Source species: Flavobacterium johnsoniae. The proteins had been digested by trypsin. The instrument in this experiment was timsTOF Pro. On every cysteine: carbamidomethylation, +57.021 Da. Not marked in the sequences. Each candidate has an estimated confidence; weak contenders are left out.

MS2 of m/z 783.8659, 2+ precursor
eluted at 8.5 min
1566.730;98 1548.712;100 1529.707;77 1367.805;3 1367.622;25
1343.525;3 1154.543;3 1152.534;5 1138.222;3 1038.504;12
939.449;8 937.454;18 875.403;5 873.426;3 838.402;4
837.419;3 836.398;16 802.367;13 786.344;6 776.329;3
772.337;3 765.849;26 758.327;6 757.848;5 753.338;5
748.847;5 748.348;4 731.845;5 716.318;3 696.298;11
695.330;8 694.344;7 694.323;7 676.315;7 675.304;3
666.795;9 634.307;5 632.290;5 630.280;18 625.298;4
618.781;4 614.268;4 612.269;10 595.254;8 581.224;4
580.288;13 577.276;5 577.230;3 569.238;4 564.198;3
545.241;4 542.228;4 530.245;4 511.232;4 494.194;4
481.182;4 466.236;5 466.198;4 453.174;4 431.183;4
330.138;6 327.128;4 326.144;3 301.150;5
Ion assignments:
1566.730  precursor
1367.622  y12
937.454  y8
630.280  b6
836.398  y7
580.288  y4
802.367  b8
1038.504  y9
612.269  b6-H2O
694.323  y5
330.138  internal TNN
1152.534  y10
748.847  y13++ M+1
301.150  b3
466.236  y3
511.232  b5-H2O
748.348  y13++
675.304  y12-H2O++
Rank 1: AQTNNTTAANNQYR - high
Modified residues: none
Chemical formula: C62H99N23O25
Calculated mass: 1565.7182 Da
Precursor error: -0.6 ppm
Bond coverage: 11 of 13
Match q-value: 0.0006
Taxon: Flavobacterium johnsoniae
Measured neutral mass: 1565.717 Da
Order not shown by the fragments: Q12-R14